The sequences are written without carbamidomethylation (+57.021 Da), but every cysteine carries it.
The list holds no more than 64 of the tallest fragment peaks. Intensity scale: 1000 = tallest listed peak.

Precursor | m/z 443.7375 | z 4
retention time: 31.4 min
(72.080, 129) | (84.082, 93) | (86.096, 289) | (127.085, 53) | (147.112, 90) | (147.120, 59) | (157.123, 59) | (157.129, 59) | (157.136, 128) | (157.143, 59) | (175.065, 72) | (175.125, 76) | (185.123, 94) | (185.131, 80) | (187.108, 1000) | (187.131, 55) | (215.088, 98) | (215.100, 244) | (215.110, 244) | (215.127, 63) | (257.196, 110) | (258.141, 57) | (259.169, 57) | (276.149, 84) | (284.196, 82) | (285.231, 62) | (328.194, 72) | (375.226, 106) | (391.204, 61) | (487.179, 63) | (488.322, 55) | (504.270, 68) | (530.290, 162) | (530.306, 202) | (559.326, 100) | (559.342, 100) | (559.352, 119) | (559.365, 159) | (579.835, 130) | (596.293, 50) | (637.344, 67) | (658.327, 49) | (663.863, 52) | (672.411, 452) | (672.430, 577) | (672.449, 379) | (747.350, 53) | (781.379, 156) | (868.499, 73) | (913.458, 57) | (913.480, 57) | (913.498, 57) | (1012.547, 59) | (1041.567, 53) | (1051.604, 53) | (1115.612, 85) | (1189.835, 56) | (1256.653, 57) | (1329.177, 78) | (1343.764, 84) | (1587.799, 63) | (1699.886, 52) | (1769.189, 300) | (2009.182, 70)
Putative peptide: ALNEADVDNNRATLKK
Certainty: 0.90
Modified residues: none
Monoisotopic mass: 1770.9224 Da
Error: -0.9 ppm
Bonds covered: 5 of 15
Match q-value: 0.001
From protein: Small ribosomal subunit protein uS9 (rpsI, A0A927GNM4)
Residues: 130-145
Order not fixed by the main ion series: A1-L2, N3-A5, D8-K15
Annotation:
(72.080, 129) imm. V | (84.082, 93) imm. K-17 | (86.096, 289) imm. L/I | (127.085, 53) unknown | (147.112, 90) y1 | (147.120, 59) unknown | (157.123, 59) unknown | (157.129, 59) unknown | (157.136, 128) a2 | (157.143, 59) unknown | (175.065, 72) unknown | (175.125, 76) unknown | (185.123, 94) unknown | (185.131, 80) b2 | (187.108, 1000) unknown | (187.131, 55) unknown | (215.088, 98) unknown | (215.100, 244) unknown | (215.110, 244) unknown | (215.127, 63) unknown | (257.196, 110) y2-18 | (258.141, 57) unknown | (259.169, 57) unknown | (276.149, 84) unknown | (284.196, 82) unknown | (285.231, 62) unknown | (328.194, 72) unknown | (375.226, 106) unknown | (391.204, 61) unknown | (487.179, 63) unknown | (488.322, 55) unknown | (504.270, 68) unknown | (530.290, 162) unknown | (530.306, 202) y9^2 | (559.326, 100) unknown | (559.342, 100) unknown | (559.352, 119) unknown | (559.365, 159) unknown | (579.835, 130) y10^2 | (596.293, 50) unknown | (637.344, 67) y11^2 | (658.327, 49) unknown | (663.863, 52) y12-18^2 | (672.411, 452) unknown | (672.430, 577) unknown | (672.449, 379) unknown | (747.350, 53) unknown | (781.379, 156) unknown | (868.499, 73) unknown | (913.458, 57) unknown | (913.480, 57) unknown | (913.498, 57) unknown | (1012.547, 59) unknown | (1041.567, 53) y9-18 | (1051.604, 53) unknown | (1115.612, 85) unknown | (1189.835, 56) unknown | (1256.653, 57) y11-17 | (1329.177, 78) unknown | (1343.764, 84) unknown | (1587.799, 63) y14 | (1699.886, 52) unknown | (1769.189, 300) unknown | (2009.182, 70) unknown

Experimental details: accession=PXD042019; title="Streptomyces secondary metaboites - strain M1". The sample was sourced from Streptomyces globisporus. Conditions of this sample: strain: M1 (rhizosphere isolate); material: mycelium (intracellular proteins); time: 3 days; extract: tryptic/Lys-C peptides of TCA-precipitated protein. The peptides result from digestion with trypsin. The instrument used was TripleTOF 5600.